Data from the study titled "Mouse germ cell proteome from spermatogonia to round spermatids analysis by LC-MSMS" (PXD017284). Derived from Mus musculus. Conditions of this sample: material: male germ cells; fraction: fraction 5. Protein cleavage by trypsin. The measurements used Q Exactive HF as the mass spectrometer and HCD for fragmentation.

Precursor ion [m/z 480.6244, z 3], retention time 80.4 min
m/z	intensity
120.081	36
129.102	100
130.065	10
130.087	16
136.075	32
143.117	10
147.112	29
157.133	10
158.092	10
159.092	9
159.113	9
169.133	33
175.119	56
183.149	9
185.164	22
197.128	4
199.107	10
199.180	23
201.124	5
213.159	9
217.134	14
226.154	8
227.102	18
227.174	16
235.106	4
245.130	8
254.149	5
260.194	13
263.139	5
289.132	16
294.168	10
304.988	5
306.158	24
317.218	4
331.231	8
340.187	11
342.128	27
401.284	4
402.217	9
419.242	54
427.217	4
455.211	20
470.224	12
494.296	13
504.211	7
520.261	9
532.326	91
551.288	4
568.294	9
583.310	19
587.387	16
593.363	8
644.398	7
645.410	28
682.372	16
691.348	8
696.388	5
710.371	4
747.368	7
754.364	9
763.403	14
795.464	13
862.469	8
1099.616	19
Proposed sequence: IVKPEDLLLLMR, 0.99
Modifications: none
Chemical formula: C66H118N16O17S
Share of listed intensity explained: 41%
Bond coverage: 8 of 11
From protein: Centromere protein T (Cenpt, Q3TJM4)
Observed mass: 1438.851 Da
Residues the ladder does not order: I1-V2, P4-D6
Ion assignments: 532.326 -> y4+ | 175.119 -> y1+ | 419.242 -> y3+ | 645.410 -> y5+ | 342.128 -> int. PED | 306.158 -> y2+ | 185.164 -> a2+ | 455.211 -> int. PEDL | 1099.616 -> y9+ | 682.372 -> b6+ | 289.132 -> y2-NH3+ | 795.464 -> b7+ | 470.224 -> int. KPED | 158.092 -> y1-NH3+ | 213.159 -> b2+ | 568.294 -> int. PEDLL | 402.217 -> y3-NH3+